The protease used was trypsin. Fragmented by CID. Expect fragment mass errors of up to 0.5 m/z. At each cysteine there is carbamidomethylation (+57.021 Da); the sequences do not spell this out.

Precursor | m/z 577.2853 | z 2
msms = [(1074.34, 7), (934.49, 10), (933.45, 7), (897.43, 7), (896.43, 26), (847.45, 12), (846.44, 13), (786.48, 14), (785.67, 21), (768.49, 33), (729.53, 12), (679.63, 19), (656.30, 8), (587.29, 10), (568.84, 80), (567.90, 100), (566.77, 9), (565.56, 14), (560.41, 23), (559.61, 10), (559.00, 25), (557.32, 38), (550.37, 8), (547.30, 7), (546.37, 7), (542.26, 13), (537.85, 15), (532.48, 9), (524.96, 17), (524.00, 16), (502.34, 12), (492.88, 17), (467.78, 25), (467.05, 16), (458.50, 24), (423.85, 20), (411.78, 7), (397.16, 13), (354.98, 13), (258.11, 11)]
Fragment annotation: 397.16 [y3 +SYK], 768.49 [y7], 896.43 [y8 +Q], 258.11 [b2 +WA], 587.29 [b5 +QNS], 550.37 [y5-NH3], 567.90 [prec-H2O++], 897.43 [y8 isotope]
Call: WAQNSGISYK
P(correct): 90%
Elemental formula: C52H76N14O16
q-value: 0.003
Stretches of unproven order: W1-A2, N4-S5, G6-I7, S8-K10